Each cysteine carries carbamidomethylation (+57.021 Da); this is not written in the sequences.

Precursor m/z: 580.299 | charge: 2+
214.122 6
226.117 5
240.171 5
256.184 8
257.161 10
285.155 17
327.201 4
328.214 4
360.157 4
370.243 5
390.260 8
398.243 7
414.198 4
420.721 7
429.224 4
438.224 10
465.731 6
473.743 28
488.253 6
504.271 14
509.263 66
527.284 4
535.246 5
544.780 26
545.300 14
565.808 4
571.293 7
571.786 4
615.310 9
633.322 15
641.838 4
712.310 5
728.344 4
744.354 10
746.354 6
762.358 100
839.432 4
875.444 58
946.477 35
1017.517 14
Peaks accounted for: y4 504.271, y5 +E 633.322, y6 +E 762.358, y7 +I 875.444, y7++ 438.224, y8 +A 946.477, y8++ 473.743, y9 +A 1017.517, y9++ 509.263, y10++ +A 544.780, b3 +AAA 214.122, b4 +A 285.155, b5 +I 398.243, b6 +E 527.284, y5-H2O 615.310, y6-H2O 744.354, y7-H2O++ 429.224, a4 257.161, a5 370.243, precursor-H2O++ 571.293, precursor-NH3++ 571.786, internal AAAI 327.201
Best hit: AAAAIEEDNKK (99%)
Calculated monoisotopic mass: 1158.5881 Da
Explained intensity: 82%
Bond coverage: 7 of 10
Measured neutral mass: 1158.583 Da
Residues the ladder does not order: D8-K11

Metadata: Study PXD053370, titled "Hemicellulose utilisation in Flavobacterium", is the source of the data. Material from Flavobacterium sp. F52 was analysed. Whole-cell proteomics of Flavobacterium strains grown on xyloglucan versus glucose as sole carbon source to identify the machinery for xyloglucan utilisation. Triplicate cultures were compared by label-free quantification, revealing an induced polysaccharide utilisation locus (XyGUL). Conditions of this sample: strain: DSM2064 (UW101); material: whole cells; medium: minimal A medium with xyloglucan. Cleavage enzyme: trypsin. The instrument used was Orbitrap Fusion.